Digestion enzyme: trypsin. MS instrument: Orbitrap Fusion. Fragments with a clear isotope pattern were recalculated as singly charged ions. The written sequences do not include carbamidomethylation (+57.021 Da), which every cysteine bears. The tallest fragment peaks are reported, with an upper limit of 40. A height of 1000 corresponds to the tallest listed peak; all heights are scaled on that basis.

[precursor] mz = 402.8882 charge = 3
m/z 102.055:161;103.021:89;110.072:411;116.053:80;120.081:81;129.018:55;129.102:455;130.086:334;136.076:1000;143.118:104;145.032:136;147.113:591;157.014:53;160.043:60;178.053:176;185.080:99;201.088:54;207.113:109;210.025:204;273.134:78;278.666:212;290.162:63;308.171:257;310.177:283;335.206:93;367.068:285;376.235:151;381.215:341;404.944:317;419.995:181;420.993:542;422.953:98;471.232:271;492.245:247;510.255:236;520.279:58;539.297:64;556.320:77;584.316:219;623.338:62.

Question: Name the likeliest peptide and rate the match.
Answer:
  GLHYLLEAYK (very high, 99%)

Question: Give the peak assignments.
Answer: 102.055 -> immonium E, 110.072 -> immonium H, 129.102 -> y1-H2O, 130.086 -> y1-NH3, 136.076 -> immonium Y, 143.118 -> a2, 147.113 -> y1, 201.088 -> internal-EA, 290.162 -> b3-H2O, 308.171 -> b3, 310.177 -> y2, 381.215 -> y3, 471.232 -> b4, 492.245 -> y4-H2O, 510.255 -> y4, 556.320 -> a5, 584.316 -> b5, 623.338 -> y5

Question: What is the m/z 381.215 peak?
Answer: The ion at m/z 381.215 is y3, corresponding to the last 3 residues (AYK), charge 1+.